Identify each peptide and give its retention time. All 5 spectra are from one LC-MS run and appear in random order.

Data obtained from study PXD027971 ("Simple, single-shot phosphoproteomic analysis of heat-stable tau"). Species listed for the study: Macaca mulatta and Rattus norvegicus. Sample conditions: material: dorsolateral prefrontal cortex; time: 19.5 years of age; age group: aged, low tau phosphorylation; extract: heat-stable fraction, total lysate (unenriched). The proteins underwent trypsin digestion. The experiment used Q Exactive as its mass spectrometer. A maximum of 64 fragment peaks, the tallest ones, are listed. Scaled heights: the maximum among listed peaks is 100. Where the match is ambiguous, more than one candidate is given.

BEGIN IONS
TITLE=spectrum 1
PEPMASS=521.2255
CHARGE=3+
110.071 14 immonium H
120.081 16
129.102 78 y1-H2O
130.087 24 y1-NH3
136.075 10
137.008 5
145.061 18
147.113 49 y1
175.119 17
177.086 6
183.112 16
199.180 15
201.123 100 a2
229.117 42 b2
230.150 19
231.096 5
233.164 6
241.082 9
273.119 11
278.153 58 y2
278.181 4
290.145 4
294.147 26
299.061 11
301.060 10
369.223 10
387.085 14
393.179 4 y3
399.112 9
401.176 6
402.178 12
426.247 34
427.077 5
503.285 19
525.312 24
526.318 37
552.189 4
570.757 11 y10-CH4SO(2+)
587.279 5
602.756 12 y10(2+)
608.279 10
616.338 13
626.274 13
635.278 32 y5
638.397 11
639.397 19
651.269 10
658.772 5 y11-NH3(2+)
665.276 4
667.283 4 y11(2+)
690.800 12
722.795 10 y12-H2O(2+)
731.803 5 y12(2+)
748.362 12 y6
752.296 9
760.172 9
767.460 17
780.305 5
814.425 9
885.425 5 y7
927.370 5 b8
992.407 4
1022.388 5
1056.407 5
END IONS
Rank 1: VEEGM[Oxidation]N[Deamidated]HINQDMK
Assignment confidence: high
Elution time: 46.7 minutes

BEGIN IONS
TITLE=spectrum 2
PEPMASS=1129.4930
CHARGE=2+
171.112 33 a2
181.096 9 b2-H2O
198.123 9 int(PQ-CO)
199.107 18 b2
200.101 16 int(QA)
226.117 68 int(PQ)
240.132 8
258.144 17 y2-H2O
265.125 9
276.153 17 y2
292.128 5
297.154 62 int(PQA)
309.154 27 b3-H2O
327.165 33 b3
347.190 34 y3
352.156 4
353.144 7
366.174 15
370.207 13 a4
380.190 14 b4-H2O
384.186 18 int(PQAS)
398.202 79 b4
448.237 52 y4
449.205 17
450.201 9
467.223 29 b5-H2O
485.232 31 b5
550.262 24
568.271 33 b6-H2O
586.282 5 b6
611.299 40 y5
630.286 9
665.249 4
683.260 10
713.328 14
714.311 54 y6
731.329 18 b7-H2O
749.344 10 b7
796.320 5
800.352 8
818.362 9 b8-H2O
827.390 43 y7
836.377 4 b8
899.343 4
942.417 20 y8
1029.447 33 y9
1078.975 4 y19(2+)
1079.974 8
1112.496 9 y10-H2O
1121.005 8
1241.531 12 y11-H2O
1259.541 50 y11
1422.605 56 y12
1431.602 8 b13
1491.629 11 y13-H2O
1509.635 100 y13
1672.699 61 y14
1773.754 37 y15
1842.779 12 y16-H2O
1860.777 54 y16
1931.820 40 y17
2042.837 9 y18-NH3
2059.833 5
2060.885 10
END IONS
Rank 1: TPQASTYSYETSDLCYTAEK
Assignment confidence: very high
Elution time: 99.4 minutes

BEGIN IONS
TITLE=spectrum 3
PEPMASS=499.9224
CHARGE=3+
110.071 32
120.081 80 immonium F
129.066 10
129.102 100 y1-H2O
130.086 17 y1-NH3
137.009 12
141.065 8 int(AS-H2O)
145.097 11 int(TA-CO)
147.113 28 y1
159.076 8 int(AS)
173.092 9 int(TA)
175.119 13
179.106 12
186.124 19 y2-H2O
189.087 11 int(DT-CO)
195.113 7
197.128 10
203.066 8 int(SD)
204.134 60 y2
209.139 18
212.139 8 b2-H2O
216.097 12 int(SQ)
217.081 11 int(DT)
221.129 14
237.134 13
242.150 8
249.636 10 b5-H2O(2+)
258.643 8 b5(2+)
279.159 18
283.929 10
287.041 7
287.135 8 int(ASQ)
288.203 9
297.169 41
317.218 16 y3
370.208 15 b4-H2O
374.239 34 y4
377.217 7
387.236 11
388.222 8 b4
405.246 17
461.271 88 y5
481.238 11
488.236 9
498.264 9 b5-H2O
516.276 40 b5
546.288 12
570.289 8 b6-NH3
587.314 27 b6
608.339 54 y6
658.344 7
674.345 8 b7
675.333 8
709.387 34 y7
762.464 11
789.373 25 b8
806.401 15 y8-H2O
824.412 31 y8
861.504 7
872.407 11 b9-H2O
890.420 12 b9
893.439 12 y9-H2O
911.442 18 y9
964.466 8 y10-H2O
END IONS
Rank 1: KTASQASDTFSGIGK
Assignment confidence: very high
Elution time: 67.1 minutes

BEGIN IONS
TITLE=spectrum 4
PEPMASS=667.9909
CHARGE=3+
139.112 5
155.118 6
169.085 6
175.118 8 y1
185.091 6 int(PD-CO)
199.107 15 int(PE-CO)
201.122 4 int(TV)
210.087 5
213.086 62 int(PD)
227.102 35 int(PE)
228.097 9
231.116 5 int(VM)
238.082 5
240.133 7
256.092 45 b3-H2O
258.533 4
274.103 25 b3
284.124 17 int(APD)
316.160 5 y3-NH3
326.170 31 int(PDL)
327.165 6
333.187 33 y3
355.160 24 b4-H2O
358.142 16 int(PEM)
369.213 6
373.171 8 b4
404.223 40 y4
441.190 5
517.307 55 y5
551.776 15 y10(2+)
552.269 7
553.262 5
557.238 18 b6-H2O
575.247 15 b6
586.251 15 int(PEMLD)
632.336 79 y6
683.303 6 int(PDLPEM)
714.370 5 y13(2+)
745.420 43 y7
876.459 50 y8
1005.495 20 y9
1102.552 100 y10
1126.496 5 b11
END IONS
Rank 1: N[Deamidated]GTVMAPDLPEMLDLAGTR
Assignment confidence: very high
Elution time: 158.7 minutes

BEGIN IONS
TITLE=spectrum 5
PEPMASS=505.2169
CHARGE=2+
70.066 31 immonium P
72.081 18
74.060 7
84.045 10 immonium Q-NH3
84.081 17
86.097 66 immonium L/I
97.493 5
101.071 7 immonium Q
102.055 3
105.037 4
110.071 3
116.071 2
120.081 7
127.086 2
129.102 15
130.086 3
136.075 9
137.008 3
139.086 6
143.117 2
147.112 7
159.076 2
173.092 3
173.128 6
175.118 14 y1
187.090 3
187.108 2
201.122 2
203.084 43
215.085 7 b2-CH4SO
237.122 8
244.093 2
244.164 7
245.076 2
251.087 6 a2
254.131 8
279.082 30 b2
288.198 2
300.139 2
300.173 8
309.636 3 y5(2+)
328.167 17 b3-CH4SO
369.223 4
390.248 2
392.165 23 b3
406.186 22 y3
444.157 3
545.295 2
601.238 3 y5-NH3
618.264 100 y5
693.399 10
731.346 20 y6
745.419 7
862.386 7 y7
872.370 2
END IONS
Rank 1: M[Oxidation]MIPDCQR
Assignment confidence: very high
Elution time: 58.0 minutes